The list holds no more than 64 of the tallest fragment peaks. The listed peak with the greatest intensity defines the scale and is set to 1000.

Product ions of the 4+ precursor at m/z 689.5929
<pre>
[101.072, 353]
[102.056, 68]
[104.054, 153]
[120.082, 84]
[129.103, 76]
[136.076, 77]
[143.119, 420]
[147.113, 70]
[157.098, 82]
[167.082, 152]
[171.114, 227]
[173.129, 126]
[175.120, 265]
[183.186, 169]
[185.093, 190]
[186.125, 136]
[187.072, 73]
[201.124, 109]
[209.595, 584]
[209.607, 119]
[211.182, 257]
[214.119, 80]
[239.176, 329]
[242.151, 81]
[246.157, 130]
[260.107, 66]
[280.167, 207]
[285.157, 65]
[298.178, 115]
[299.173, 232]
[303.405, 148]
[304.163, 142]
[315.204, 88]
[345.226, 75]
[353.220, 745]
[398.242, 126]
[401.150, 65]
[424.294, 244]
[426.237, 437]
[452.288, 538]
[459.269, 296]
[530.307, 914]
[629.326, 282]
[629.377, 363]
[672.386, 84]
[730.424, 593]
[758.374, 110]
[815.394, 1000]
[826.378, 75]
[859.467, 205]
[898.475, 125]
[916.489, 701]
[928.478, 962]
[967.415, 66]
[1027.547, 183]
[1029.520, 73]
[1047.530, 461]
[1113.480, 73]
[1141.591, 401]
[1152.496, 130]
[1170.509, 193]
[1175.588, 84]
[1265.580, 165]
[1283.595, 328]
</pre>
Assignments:
175.12  y1+
246.16  y2+
345.23  y3+
459.27  y4+
530.31  y5+
629.38  y6+
730.42  y7+
859.47  y8+
916.49  y9+
1047.53  y10+
1175.59  y11+
171.11  b2+
299.17  b3+
398.24  b4+
1170.51  b10+
1283.60  b11+
898.48  y9-H2O+
1029.52  y10-H2O+
1152.50  b10-H2O+
1265.58  b11-H2O+
143.12  a2+
157.10  internal PS-CO
167.08  internal PS-H2O
173.13  internal SI-CO
185.09  internal PS
186.13  internal NV-CO
187.07  internal GE
201.12  internal SI
214.12  internal NV
242.15  internal LQ
260.11  internal QM
280.17  internal SIP-H2O
285.16  internal VAN
298.18  internal SIP
426.24  internal PSLQ
101.07  immonium Q
102.06  immonium E
104.05  immonium M
Suggested sequence: GLQVVEHC(+57.02)C(+57.02)SIPSLQMGETVANVAR
Confidence in the match: 0.99
Next best: none found
Molecular formula: C114H191N35O38S3; Monoisotopic mass: 2754.3251 Da; Error: +6.3 ppm; Explained intensity: 55%; Bond coverage: 16 of 24; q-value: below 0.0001; Precursor neutral mass: 2754.342 Da

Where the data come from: Taxon: Drosophila melanogaster. The study maps mitochondrial protein methylation in Drosophila larvae using stable isotope labelling of amino acids in flies (methyl-SILAF) on holidic food. These runs appear to test whether folate species contribute methyl groups to proteins: larvae were fed heavy-labelled serine and total lysates were compared with a background run. Digestion of the proteins employed trypsin. The fragmentation method was HCD.